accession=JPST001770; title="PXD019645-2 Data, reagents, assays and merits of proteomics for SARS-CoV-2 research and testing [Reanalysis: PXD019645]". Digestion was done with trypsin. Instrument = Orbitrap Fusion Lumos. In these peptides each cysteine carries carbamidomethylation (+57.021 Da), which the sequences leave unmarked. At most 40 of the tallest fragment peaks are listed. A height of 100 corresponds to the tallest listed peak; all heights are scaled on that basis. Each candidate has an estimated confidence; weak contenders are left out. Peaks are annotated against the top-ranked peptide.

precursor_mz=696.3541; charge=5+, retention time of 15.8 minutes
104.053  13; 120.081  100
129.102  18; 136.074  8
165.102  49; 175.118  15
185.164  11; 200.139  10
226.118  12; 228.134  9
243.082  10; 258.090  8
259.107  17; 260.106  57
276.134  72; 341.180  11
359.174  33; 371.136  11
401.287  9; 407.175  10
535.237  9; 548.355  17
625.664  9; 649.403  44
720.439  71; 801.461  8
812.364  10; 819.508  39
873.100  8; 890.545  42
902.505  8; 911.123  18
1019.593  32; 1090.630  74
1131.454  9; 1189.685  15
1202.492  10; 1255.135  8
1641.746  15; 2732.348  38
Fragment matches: y1 = 175.118; y3 = 401.287; y4 = 548.355; y5 = 649.403; y6 = 720.439; y7 = 819.508; y8 = 890.545; y9 = 1019.593; y10 = 1090.630; y11 = 1189.685; y25^3 = 911.123; b2 = 276.134; b3 = 407.175; b4 = 535.237; b2-NH3 = 259.107; int QV-CO = 200.139; int PQ = 226.118; int QV = 228.134; int QM = 260.106; int PDK = 341.180; int MQV = 359.174; M immonium = 104.053; F immonium = 120.081
Best hit: FQMQVLPQCGHAVHEDAPDKVAEAVATFLIR, probability 0.90
Modified residues: only the fixed ones
Precursor mass error: +0.2 ppm
Intensity explained: 75%
Bonds covered: 14 of 30
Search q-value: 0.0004
Neutral mass: 3476.734 Da
Stretches of unproven order: F1-Q2, V5-L6, P7-K20